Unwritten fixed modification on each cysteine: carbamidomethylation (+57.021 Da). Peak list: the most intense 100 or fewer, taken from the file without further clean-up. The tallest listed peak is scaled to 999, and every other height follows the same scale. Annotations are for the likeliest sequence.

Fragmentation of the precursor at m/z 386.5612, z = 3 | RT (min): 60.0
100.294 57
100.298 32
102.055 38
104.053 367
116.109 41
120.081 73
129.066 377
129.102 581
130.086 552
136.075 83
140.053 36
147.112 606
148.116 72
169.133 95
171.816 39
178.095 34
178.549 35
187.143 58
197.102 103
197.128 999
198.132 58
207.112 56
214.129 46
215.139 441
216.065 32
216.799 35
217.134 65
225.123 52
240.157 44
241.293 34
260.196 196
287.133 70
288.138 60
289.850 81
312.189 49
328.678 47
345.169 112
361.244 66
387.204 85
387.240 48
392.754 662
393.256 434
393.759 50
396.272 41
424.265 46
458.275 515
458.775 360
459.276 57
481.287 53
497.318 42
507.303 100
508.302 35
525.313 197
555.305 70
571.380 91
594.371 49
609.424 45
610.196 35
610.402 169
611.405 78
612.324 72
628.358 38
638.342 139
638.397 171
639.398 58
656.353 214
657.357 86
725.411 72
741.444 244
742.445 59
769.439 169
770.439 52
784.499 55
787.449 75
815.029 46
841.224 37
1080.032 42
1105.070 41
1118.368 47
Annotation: y7^2+ = 392.75, y1 = 147.11, y1-18 = 129.10, y1-17 = 130.09, y8^2+ = 458.28, a2 = 215.14, y7^2+ isotope = 393.26, imm. M = 104.05, y8^2+ isotope = 458.78, y2 = 260.20, int(MGR) = 345.17, y5 = 571.38, y1 isotope = 148.12, y3 = 361.24, y8^2+ 2nd isotope = 459.28, y7 = 784.50, b2-18 = 225.12, y7^2+ 2nd isotope = 393.76, int(PIT) = 312.19, int(GRPI) = 424.27, a1 = 102.06
Suggested sequence: EIMGRPITLK, 99%
Formula: C51H92N14O14S
Monoisotopic mass: 1156.6638 Da
Cleavages seen: 6 of 9
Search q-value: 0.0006
Order not shown by the fragments: E1-I2, G4-R5, P6-I7

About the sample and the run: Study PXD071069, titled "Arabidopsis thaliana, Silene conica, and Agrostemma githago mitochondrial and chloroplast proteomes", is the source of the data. Recorded for this sample: organism: Arabidopsis thaliana; strain: Col-0; material: purified chloroplasts from rosette leaves; time: about 9 weeks after sowing; medium: potting mix, short day (10 h light); extract: PreOmics iST lysis, S-trap tryptic digest. Digest: trypsin. Acquired on Q Exactive HF with HCD.